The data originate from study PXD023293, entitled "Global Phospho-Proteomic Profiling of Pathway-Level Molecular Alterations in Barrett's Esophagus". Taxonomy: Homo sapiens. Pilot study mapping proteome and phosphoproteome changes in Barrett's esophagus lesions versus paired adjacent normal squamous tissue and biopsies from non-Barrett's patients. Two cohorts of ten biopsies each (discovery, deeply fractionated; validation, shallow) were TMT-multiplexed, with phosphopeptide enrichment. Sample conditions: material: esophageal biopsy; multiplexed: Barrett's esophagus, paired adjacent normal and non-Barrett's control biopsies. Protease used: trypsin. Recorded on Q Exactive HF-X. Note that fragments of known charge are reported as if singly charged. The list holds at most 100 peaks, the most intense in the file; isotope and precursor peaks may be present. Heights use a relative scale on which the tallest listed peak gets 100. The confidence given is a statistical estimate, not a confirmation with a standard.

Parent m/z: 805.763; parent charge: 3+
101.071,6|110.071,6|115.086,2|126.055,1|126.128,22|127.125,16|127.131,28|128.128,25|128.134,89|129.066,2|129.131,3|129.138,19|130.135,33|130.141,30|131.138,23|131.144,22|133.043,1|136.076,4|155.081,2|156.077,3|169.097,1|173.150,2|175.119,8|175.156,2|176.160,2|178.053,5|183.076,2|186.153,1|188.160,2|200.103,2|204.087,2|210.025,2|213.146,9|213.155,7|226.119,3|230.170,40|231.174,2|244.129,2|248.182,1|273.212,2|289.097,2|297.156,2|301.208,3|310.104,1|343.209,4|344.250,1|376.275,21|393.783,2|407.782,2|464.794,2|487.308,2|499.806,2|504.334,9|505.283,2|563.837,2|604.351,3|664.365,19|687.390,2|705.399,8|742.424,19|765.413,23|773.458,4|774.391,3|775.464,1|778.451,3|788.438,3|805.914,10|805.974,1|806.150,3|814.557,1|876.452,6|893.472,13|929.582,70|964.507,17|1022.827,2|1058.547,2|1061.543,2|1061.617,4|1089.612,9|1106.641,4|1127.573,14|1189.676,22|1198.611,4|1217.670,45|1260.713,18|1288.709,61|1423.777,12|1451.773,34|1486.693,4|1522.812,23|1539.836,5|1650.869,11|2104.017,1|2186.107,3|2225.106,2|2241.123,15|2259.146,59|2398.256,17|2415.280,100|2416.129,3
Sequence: [TMT6plex]-AGK[TMT6plex]VDC[Carbamidomethyl]QAYAQTC[Carbamidomethyl]QK[TMT6plex]
Probability: 0.99
Modified residues: a TMT 6/10/11-plex tag on the N-terminus, a TMT 6/10/11-plex tag on K3, carbamidomethylation on C6, carbamidomethylation on C13 and a TMT 6/10/11-plex tag on K15 | Cleavages seen: 12 of 14 | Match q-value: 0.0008 | Species: Homo sapiens | Measured neutral mass: 2414.267 Da
Identified fragments:
376.275	y1
504.334	y2
664.365	y3
765.413	y4
893.472	y5
964.507	y6
1127.573	y7
1198.611	y8
1486.693	y10
301.208	b1
814.557	b4
407.782	b4^2
929.582	b5
1089.612	b6
1217.670	b7
1288.709	b8
1451.773	b9
1522.812	b10
1650.869	b11
487.308	y2-NH3
273.212	a1
1061.617	a6
1189.676	a7
1260.713	a8
1423.777	a9
2415.280	parent
200.103	QA internal
289.097	C[Carbamidomethyl]Q internal
101.071	immonium Q
133.043	immonium C(cam)
136.076	immonium Y
230.170	cleaved tag
126.128	reporter
127.125	reporter
127.131	reporter
128.128	reporter
128.134	reporter
129.131	reporter
129.138	reporter
130.135	reporter
130.141	reporter
131.138	reporter
131.144	reporter
231.174	cleaved tag isotope